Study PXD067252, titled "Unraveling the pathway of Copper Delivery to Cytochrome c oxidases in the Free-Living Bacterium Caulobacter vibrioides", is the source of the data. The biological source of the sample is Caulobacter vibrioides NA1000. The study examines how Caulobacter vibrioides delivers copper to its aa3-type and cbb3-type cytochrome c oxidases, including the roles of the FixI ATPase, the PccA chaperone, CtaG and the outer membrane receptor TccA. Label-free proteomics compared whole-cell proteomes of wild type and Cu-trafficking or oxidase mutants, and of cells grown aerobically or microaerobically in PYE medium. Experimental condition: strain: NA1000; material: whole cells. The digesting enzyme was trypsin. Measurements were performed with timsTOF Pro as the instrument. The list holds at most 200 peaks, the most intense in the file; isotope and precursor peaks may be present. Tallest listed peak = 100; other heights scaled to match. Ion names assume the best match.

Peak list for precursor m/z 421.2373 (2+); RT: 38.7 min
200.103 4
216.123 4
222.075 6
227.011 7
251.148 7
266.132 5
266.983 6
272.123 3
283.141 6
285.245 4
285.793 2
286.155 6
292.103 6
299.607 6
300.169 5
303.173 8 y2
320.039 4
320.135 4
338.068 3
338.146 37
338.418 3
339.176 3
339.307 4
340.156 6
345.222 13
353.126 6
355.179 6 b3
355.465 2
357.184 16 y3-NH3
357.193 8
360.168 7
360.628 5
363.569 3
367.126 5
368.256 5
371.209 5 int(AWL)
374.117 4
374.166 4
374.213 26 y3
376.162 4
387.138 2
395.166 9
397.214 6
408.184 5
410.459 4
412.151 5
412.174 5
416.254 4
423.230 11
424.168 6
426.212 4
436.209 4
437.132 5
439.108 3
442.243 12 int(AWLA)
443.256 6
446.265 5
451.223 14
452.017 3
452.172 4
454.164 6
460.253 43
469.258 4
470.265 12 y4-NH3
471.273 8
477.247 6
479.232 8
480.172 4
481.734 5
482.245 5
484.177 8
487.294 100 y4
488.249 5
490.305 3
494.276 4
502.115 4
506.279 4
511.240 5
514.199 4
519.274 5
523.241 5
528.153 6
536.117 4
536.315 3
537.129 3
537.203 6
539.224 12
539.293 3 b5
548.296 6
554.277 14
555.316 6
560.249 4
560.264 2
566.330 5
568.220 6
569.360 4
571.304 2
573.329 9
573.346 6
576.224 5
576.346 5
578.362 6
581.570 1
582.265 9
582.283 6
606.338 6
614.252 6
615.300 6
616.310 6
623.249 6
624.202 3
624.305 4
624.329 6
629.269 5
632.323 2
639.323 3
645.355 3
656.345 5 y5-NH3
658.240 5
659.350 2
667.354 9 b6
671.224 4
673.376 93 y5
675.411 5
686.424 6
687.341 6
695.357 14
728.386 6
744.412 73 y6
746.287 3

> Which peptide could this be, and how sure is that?
PAWLAQR
Assignment confidence: 99%

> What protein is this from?
Aldehyde dehydrogenase (CCNA_00424, A0A0H3C6U9), residues 95 to 101.

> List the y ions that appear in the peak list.
y2, y3, y4, y5 and y6.

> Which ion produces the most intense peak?
Assignment for m/z 487.294: y4, i.e. the last 4 residues (LAQR), charge 1+.